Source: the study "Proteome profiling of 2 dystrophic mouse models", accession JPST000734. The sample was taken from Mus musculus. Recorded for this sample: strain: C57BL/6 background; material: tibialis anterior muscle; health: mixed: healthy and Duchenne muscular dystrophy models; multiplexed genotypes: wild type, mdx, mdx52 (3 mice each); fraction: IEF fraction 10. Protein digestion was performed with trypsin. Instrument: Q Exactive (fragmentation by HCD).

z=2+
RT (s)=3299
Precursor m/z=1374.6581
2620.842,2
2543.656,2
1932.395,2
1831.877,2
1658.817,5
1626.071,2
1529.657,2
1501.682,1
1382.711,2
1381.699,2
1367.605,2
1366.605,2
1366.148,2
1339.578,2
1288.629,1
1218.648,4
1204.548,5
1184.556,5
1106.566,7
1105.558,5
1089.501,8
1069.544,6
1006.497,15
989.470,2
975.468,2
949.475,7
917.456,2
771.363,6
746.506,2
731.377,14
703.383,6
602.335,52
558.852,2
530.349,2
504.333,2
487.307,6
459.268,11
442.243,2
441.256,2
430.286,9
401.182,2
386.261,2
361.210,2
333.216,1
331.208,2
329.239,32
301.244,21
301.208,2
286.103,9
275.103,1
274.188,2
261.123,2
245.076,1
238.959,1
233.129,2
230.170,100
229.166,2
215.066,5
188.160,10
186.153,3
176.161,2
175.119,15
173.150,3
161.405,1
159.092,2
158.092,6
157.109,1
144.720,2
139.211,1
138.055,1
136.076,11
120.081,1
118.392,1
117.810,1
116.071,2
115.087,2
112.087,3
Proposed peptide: (tmt)-VTGDEWGDNYYLVGPYTEQGVR as its M+1 isotope, 80% / (tmt)-VTGDEWGDN(deam)YYLVGPYTEQGVR, 5%
Deamidation and a 13C precursor both add about 1 Da.
Protein match: Glycogen [starch] synthase, muscle (Gys1, Q9Z1E4)
Location: 53-74
Species: Mus musculus
Measured neutral mass: 2747.302 Da (M+1 peak)
Peaks accounted for under the best match:
  112.087 imm R-NH3
  136.076 imm Y
  157.109 y1-H2O
  158.092 y1-NH3
  159.092 imm W
  175.119 y1
  230.170 cleaved tag
  233.129 PY-CO internal
  245.076 DE internal
  261.123 PY internal
  274.188 y2
  301.244 a1
  329.239 b1
  331.208 y3
  430.286 b2
  441.256 y4-H2O
  442.243 y4-NH3
  459.268 y4
  487.307 b3
  602.335 b4
  703.383 a5
  731.377 b5
  917.456 b6
  949.475 y8
  989.470 y9-NH3
  1006.497 y9
  1089.501 b8
  1105.558 y10
  1106.566 y10 iso1
  1218.648 y11
  1366.605 b10
  1367.605 b10 iso1
  1381.699 y12
  1382.711 y12 iso1
  1658.817 y14